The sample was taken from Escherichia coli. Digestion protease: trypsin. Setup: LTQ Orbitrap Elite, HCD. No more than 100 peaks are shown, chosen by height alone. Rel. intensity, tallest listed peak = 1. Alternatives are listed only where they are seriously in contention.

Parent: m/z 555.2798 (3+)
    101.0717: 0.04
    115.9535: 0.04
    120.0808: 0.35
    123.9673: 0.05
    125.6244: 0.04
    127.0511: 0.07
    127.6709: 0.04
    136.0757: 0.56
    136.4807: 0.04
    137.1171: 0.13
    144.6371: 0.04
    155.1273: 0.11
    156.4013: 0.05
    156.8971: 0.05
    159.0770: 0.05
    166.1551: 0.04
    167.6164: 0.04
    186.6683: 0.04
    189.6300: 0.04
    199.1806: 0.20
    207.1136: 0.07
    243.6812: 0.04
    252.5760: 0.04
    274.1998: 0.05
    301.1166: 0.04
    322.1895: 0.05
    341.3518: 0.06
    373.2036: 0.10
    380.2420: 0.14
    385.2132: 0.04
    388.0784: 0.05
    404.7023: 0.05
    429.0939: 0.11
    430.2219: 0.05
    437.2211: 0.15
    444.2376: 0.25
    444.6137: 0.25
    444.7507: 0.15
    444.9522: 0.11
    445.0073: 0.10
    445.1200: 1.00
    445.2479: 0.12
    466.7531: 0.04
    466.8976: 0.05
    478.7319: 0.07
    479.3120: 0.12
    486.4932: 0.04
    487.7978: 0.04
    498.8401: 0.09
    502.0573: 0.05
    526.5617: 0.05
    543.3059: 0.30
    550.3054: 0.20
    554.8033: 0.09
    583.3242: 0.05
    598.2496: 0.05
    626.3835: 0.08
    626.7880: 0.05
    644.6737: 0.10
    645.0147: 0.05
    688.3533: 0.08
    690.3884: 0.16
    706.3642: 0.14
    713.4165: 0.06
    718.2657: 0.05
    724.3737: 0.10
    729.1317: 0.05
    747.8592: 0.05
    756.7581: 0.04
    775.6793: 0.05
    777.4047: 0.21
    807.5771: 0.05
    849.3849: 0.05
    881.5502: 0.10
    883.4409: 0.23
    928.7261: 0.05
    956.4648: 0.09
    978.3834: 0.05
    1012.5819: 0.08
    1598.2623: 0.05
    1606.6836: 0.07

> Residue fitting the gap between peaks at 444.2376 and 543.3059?
A gap of 99.0683 fits valine (V), residue mass 99.0684.

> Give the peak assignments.
y1 +K[Label:13C(6)15N(2)] 155.1273
y3 +M[Oxidation]A 373.2036
y4 +A 444.2376
y5 +V 543.3059
y6 +F 690.3884
y7 +S 777.4047
b3 +IAH 322.1895
b4 +D 437.2211
b5 +I 550.3054
b7 +SS 724.3737
y1-H2O 137.1171
y4-CH4SO 380.2420
y5-CH4SO 479.3120
y6-CH4SO 626.3835
y7-CH4SO 713.4165
b7-H2O 706.3642
b9-H2O 956.4648
b9-H2O(2+) 478.7319
imm(F) 120.0808
imm(Y) 136.0757

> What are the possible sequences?
IAHDISSYSFVAM[Oxidation]AK[Label:13C(6)15N(2)] (prob. 99%)

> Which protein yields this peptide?
Enoyl-[acyl-carrier-protein] reductase [NADH] FabI (fabI, P0AEK5), residues 115 to 129.

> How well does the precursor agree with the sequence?
The calculated m/z is 555.2795, so the error is +0.5 ppm.